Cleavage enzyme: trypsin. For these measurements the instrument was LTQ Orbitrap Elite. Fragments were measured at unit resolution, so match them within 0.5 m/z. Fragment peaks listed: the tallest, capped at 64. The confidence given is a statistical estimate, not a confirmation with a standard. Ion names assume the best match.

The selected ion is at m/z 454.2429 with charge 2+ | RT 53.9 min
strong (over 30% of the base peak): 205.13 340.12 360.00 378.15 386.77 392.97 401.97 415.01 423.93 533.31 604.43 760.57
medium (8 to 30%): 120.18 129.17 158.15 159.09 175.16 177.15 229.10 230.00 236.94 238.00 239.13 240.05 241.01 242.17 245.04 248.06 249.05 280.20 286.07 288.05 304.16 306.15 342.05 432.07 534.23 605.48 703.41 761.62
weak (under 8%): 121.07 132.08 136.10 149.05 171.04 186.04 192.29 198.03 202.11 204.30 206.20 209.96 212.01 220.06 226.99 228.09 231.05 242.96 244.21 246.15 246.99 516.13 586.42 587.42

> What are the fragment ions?
y1 +R 175.16
y2 +A 246.15
y4 +TW 533.31
y5 +A 604.43
y6 +V 703.41
y7 +G 760.57
b2 +FG 205.13
b3 +V 304.16
y1-17 158.15
y2-18 228.09
y5-18 586.42
a2 177.15
imm(W) 159.09
y4 iso1 534.23
y5 iso1 605.48
y7 iso1 761.62

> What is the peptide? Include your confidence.
- FGVATWAR, 99%

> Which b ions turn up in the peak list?
b2 and b3.

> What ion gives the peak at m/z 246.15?
Peak at m/z 246.15, assigned y2: the last 2 residues (AR), charge 1+.